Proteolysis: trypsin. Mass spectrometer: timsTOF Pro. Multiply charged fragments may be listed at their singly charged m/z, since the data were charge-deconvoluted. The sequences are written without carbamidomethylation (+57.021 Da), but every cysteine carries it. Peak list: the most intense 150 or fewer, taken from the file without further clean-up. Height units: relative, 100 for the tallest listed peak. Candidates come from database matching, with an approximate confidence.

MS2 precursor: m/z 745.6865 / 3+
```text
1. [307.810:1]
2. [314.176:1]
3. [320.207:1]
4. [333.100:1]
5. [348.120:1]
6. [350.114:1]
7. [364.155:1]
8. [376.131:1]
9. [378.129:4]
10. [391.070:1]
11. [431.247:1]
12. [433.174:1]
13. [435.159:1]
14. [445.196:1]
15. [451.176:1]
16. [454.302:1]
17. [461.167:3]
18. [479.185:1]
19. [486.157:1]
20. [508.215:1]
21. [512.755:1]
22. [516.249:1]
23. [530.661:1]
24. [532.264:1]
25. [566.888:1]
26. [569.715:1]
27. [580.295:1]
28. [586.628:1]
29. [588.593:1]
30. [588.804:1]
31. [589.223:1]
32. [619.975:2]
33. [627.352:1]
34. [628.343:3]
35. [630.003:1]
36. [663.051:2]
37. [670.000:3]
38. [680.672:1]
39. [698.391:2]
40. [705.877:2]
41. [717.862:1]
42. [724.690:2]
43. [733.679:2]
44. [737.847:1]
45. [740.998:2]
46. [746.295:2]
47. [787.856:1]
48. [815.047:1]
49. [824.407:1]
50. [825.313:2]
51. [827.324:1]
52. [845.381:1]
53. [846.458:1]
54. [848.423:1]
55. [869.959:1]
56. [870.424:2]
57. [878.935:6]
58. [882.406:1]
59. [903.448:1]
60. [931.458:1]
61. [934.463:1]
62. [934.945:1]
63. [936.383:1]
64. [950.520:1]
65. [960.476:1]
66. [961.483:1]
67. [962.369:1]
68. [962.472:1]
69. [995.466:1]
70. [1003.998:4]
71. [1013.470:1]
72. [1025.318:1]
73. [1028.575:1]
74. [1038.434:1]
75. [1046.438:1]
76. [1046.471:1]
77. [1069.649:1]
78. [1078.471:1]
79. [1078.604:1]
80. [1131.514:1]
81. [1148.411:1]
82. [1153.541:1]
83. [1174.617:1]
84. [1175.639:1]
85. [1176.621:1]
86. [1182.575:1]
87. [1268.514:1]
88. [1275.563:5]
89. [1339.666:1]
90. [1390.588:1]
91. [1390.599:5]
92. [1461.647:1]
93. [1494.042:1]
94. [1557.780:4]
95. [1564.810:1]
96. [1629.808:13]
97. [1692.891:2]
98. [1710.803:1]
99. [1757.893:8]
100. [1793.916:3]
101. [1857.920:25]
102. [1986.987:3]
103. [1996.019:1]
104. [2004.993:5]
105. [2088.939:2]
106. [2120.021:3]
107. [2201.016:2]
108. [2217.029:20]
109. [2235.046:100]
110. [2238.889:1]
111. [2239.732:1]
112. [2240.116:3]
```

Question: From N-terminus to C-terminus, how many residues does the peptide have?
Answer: 18 residues.

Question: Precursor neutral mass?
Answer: From (m/z − 1.00728) × 3 we get 2234.038 Da.

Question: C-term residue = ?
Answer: Lysine, written K.

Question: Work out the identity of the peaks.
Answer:
y5++ 314.176
int. DFT 364.155
b3 378.129
b4-H2O 461.167
b4 479.185
b5-H2O 589.223
y15+++ 619.975
y5 627.352
y10-H2O++ 628.343
y6 698.391
y11++ 705.877
b7 825.313
y14-NH3++ 870.424
y14++ 878.935
y8 960.476
b8 962.369
y9 1174.617
b10 1275.563
b11 1390.599
y12 1557.780
y13-CH4SO 1564.810
y15-CH4SO 1793.916
y15 1857.920
y16-H2O 1986.987
y16 2004.993
b17 2088.939
y17 2120.021
precursor 2235.046

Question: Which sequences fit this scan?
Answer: DDFTQAM[+15.9949]HVK[+86.0368]DFAETHIK
Match probability: 90%